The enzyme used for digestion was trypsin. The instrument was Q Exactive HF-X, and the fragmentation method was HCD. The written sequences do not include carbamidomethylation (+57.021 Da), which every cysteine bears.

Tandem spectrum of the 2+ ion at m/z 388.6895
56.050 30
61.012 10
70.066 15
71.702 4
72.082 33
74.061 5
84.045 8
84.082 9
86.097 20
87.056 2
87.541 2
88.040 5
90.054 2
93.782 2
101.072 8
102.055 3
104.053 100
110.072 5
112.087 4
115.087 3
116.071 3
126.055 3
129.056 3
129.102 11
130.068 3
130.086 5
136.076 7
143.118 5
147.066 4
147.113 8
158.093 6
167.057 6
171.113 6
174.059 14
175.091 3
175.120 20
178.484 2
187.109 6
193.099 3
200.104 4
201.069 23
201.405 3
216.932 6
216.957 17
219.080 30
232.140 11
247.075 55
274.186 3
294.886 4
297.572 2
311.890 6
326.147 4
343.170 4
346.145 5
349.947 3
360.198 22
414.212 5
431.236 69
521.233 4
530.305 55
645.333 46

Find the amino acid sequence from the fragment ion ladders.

Since the precursor at m/z 388.6895 has charge 2+, its neutral mass is 775.364 Da.

y series, read from the C-terminus, starting from water plus a proton (19.018):
y1 175.120: +156.102 = R
y2 232.140: +57.020 = G
y3 360.198: +128.058 = Q
y4 431.236: +71.038 = A
y5 530.305: +99.069 = V
y6 645.333: +115.028 = D
Beyond the last y ion, up to the whole peptide (MH+): 131.04 = M

Reading the b ions from the N-terminus, with a proton (1.007) as the start:
b2 247.075: +246.068 = a gap, perhaps D + M
b3 346.145: +99.070 = V

The matched peptide is MDVAQGR, calculated mass 775.365 Da.

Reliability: 0.99
Assignments: immonium V 72.082; immonium Q-NH3 84.045; immonium D 88.040; immonium Q 101.072; immonium M 104.053; immonium R-NH3 112.087; internal-VA-CO 143.118; y1-NH3+ 158.093; internal-VA 171.113; y1+ 175.120; internal-AQ 200.104; a2+ 219.080; y2+ 232.140; b2+ 247.075; y3-NH3+ 343.170; b3+ 346.145; y3+ 360.198; y4-NH3+ 414.212; y4+ 431.236; y5+ 530.305; y6+ 645.333